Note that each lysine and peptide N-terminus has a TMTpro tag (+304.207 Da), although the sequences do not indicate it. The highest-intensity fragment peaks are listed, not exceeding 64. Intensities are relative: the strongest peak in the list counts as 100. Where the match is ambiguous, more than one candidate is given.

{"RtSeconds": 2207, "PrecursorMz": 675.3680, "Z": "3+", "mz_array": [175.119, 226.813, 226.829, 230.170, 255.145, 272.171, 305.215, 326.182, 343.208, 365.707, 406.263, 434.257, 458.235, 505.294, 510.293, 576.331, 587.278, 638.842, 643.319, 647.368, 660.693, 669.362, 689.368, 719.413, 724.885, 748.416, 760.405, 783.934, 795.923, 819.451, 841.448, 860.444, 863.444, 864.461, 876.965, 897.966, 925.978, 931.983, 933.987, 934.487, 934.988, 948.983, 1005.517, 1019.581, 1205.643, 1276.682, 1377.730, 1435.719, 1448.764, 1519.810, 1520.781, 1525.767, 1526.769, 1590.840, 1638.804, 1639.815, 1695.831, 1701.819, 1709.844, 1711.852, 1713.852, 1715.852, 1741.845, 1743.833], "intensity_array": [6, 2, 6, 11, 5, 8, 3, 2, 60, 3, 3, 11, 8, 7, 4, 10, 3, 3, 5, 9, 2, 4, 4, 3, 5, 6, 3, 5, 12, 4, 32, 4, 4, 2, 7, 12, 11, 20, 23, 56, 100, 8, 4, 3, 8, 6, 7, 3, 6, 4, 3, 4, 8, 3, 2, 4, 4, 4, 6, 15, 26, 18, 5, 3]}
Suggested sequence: EAAATAGEKEDAPR, probability 0.99
Mods: only the fixed ones
Chemical formula: C73[13C]14H144N20[15N]4O30
Intensity explained: 42%
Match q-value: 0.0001
Measured neutral mass: 2023.082 Da
Residues whose order the peaks leave open: G7-E8
Identified fragments:
343.208  y3
841.448  b11 2+
795.923  y13 2+
434.257  b1
576.331  b3
647.368  b4
458.235  y4
1205.643  y8
272.171  y2
505.294  b2
1377.730  y10
876.965  b12 2+
748.416  b5
1276.682  y9
1448.764  y11
175.119  y1
255.145  y2-NH3
783.934  b10 2+
724.885  y11 2+
510.293  y6 2+
1005.517  b8
669.362  precursor-H2O 3+
1519.810  y12
819.451  b6
689.368  y10 2+
760.405  y12 2+
638.842  y9 2+
1590.840  y13
305.215  cleaved tag
719.413  b9 2+
587.278  y5
1019.581  y6
406.263  a1
326.182  y3-NH3

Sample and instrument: Proteins were cut into peptides with trypsin. The peptides were measured on Orbitrap Fusion Lumos.